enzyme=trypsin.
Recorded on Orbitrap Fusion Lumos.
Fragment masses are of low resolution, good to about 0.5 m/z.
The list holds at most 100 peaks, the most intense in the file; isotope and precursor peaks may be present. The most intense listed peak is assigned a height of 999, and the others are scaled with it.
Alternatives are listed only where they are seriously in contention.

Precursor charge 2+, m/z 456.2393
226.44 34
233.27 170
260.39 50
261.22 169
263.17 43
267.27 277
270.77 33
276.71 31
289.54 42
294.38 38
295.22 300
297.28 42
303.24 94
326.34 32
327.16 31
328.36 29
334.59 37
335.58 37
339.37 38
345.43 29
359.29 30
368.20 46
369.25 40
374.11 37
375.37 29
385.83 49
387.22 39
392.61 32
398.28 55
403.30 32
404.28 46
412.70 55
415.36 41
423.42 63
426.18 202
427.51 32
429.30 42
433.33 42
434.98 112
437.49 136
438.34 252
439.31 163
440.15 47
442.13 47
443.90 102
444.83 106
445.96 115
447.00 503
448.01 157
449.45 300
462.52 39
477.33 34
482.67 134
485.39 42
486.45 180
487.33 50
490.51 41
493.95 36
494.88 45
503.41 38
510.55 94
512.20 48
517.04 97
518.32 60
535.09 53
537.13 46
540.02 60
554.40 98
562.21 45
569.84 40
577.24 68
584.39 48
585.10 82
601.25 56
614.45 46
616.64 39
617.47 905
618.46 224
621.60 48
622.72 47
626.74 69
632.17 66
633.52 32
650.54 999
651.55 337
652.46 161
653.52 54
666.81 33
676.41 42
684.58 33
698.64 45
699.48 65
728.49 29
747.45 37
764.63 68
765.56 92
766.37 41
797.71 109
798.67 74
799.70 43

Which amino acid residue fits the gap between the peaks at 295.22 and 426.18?
Gap 130.96: methionine (M), residue mass 131.04.

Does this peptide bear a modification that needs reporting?
No modifications to list.

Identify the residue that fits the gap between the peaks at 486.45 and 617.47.
Here the gap is 131.02, a match for methionine (M) with its residue mass of 131.04.

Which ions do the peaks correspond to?
m/z 260.39: y2 +IK
m/z 486.45: y4 +PE
m/z 617.47: y5 +M
m/z 295.22: b2 +FF
m/z 426.18: b3 +M
m/z 765.56: b6 +PEI
m/z 267.27: a2
m/z 398.28: a3
m/z 447.00: prec-H2O++
m/z 487.33: y4 iso1
m/z 618.46: y5 iso1
m/z 766.37: b6 iso1

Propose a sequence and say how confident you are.
FFMPEIK
Match confidence: 90%

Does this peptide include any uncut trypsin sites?
No, none.